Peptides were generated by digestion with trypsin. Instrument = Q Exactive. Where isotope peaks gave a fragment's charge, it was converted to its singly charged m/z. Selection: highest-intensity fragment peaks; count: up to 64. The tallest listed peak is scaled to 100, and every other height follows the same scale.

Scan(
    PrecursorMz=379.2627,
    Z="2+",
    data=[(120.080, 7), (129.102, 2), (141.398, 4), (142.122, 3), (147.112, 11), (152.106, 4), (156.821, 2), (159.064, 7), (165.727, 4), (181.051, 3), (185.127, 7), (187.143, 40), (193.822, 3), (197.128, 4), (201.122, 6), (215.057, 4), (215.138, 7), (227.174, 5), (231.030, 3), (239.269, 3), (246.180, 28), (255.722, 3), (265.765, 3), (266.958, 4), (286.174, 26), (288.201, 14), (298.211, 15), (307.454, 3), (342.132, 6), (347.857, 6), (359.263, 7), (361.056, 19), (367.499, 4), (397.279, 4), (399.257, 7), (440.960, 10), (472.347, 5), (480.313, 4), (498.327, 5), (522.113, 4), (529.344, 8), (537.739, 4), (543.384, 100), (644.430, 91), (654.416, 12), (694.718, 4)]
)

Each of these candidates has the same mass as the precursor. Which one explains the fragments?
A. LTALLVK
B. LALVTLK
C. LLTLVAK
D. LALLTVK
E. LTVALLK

It is A, LTALLVK. Matched ions (b and y): 9 for A, 6 for B, 3 for C, 5 for D and 5 for E.

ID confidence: 98%
Interpreted peaks: 147.112 y1, 246.180 y2, 359.263 y3, 472.347 y4, 543.384 y5, 644.430 y6, 215.138 b2, 286.174 b3, 399.257 b4, 129.102 y1-H2O, 197.128 b2-H2O, 187.143 a2, 185.127 AL internal, 227.174 LL internal, 298.211 ALL internal, 397.279 ALLV internal